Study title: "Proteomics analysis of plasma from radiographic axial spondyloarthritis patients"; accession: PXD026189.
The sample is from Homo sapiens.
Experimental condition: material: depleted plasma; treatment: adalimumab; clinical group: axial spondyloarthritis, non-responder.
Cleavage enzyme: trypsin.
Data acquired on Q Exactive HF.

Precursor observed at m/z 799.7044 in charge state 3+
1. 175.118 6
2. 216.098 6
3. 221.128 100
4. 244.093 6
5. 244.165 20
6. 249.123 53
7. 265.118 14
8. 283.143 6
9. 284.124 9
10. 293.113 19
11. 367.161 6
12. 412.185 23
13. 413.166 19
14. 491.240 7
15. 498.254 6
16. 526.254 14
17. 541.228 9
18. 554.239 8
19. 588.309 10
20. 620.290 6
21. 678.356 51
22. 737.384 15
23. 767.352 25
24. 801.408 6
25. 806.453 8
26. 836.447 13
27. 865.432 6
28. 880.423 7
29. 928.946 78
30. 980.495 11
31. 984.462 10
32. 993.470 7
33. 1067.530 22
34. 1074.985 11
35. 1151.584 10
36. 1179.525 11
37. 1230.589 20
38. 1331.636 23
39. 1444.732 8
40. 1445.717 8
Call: TFYEPGEEITYSC(+71.04)KPGYVSR, 0.90
PTMs: propionamide on C13
Calculated mass: 2396.0995 Da
Mass error: -3.4 ppm
Bonds covered: 12 of 19
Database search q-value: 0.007
Precursor neutral mass: 2396.091 Da
Residues the ladder does not order: T1-F2, G6-E8, P15-S19
Peak labels:
1. 175.118 6 [y1]
2. 216.098 6 [?]
3. 221.128 100 [a2]
4. 244.093 6 [?]
5. 244.165 20 [?]
6. 249.123 53 [b2]
7. 265.118 14 [int. TY]
8. 283.143 6 [?]
9. 284.124 9 [int. EPG]
10. 293.113 19 [int. YE]
11. 367.161 6 [?]
12. 412.185 23 [b3]
13. 413.166 19 [int. EPGE]
14. 491.240 7 [?]
15. 498.254 6 [?]
16. 526.254 14 [int. PGEEI]
17. 541.228 9 [b4]
18. 554.239 8 [?]
19. 588.309 10 [?]
20. 620.290 6 [?]
21. 678.356 51 [y6]
22. 737.384 15 [?]
23. 767.352 25 [?]
24. 801.408 6 [?]
25. 806.453 8 [y7]
26. 836.447 13 [?]
27. 865.432 6 [?]
28. 880.423 7 [y15^2+]
29. 928.946 78 [y16^2+]
30. 980.495 11 [y8]
31. 984.462 10 [y17-H2O^2+]
32. 993.470 7 [y17^2+]
33. 1067.530 22 [y9]
34. 1074.985 11 [y18^2+]
35. 1151.584 10 [?]
36. 1179.525 11 [?]
37. 1230.589 20 [y10]
38. 1331.636 23 [y11]
39. 1444.732 8 [y12]
40. 1445.717 8 [?]